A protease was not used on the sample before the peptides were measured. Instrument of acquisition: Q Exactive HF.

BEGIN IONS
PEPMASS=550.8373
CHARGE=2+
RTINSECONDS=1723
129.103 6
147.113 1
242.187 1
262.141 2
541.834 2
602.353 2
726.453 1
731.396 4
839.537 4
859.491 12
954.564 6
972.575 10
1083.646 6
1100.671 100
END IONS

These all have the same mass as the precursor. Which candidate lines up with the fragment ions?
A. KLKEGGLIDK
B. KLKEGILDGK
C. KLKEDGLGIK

A, KLKEGGLIDK. Match counts for b and y ions: 10 for A, 7 for B and 7 for C.

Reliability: near certain
Marked peaks: y1-18 129.10; y1 147.11; b2 242.19; y2 262.14; precursor-18^2+ 541.83; y6 602.35; b7 726.45; y7 731.40; b8 839.54; y8 859.49; b9 954.56; y9 972.58; precursor 1100.67